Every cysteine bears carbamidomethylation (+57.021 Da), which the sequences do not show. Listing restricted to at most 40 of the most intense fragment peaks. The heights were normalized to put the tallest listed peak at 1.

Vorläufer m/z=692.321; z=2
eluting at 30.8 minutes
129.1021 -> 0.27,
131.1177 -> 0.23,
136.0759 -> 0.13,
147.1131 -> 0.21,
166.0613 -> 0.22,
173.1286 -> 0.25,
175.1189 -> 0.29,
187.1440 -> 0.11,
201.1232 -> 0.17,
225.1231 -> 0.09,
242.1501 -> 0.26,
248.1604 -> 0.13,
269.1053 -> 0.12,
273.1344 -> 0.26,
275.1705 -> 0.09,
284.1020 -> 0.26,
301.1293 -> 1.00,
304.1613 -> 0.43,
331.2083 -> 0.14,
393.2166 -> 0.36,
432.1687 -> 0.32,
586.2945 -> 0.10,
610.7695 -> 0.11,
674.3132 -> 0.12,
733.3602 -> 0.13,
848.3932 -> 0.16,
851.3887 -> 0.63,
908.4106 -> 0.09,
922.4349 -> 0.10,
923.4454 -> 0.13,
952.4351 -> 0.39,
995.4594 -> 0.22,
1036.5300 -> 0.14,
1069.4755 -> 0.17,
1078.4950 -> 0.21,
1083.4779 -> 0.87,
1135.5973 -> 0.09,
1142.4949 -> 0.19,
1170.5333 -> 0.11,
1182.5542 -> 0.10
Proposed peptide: LQM[+15.9949]FDFSSHAGK
Match probability: 0.99
Modifications: oxidation on M3; Chemical formula: C61H90N16O19S; Monoisotopic mass: 1382.6289 Da; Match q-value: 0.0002; Precursor neutral mass: 1382.627 Da; Stretches of unproven order: L1-Q2, S7-H9, A10-G11
Peak identities: 129.1021 y1-H2O | 242.1501 b2 | 995.4594 y9 | 1078.4950 y10-CH4SO | 147.1131 y1 | 1142.4949 y10 | 848.3932 y8 | 733.3602 y7 | 586.2945 y6 | 225.1231 b2-NH3 | 908.4106 b8-CH4SO | 275.1705 y3
Looks chimeric with: YHMTPFSTDER (2+), giving 175.1189 y1 | 301.1293 b2 | 304.1613 y2 | 432.1687 b3 | 851.3887 y7 | 952.4351 y8 | 1083.4779 y9

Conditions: Proteins were digested with trypsin. Instrument and fragmentation method: Orbitrap Exploris 480, HCD.